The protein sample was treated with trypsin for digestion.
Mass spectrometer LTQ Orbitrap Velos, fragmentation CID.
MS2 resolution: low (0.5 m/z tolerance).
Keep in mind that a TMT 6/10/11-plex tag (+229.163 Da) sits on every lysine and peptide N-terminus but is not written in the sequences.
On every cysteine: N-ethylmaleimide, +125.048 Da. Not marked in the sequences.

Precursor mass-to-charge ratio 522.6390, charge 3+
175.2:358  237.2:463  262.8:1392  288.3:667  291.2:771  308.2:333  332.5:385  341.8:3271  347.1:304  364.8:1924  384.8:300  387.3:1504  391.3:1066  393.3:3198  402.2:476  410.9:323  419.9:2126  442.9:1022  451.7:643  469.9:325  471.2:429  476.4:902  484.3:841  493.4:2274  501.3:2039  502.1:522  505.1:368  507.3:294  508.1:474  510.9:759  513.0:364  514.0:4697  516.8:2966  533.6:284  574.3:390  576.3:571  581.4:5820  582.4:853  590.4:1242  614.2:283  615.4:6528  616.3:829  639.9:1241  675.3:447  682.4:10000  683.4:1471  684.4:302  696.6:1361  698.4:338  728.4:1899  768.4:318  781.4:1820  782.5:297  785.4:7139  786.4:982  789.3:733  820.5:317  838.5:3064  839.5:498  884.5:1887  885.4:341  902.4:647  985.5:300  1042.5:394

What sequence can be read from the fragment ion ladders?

Precursor record: m/z 522.6390 | charge 3+ | neutral mass 1564.895 Da.

Take water plus a proton (19.018) as the start and read the y series from the C-terminus:
y1 175.2: +156.2 = R
y2 288.3: +113.1 = L/I
y3 387.3: +99.0 = V
y5 581.4: +194.1 = a gap (could be G + H, or P + P, in either order)
y6 682.4: +101.0 = T
y7 781.4: +99.0 = V
y8 838.5: +57.1 = G
The whole peptide (MH+) lies 727.4 above the last y ion, matching unidentified residues

b series, N-terminal end first, starting from the mass of a proton (1.007):
b2 402.2: +401.2 = a gap (could be A + T, or D + G, after taking off the terminal +229.16, in either order)
b3 501.3: +99.1 = V
b4 615.4: +114.1 = N
b5 728.4: +113.0 = L/I
b6 785.4: +57.0 = G
b7 884.5: +99.1 = V
b8 985.5: +101.0 = T
b9 1042.5: +57.0 = G

From b 1042.5, y 387.3 and the neutral mass: 137.1 = H

So far the sequence reads [401.2 Da]VNLGVTGHVLR, with masses in place of the unread parts. Mass does not tell L from I, so L stands for either.

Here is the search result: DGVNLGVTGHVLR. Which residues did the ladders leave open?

[TMT6plex]-DG weighs 401.211, for the gap of 401.2.
Total: 1564.889 Da calculated, 1564.895 Da from the precursor.

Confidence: 99%
Peak annotations:
ion	m/z
y1	175.2
y4 2+	262.8
y2	288.3
y5 2+	291.2
y6 2+	341.8
b5 2+	364.8
y3	387.3
y7 2+	391.3
b6 2+	393.3
b2	402.2
y8 2+	419.9
b7 2+	442.9
y9 2+	476.4
b8-H2O 2+	484.3
b8 2+	493.4
b3	501.3
b3 iso1	502.1
p-H2O 3+	516.8
y5	581.4
y5 iso1	582.4
b10 2+	590.4
b4	615.4
b4 iso1	616.3
b11 2+	639.9
y6	682.4
y6 iso1	683.4
b12 2+	696.6
b5	728.4
b6-NH3	768.4
y7	781.4
y7 iso1	782.5
b6	785.4
b6 iso1	786.4
y8-H2O	820.5
y8	838.5
y8 iso1	839.5
b7	884.5
b7 iso1	885.4
b8	985.5
b9	1042.5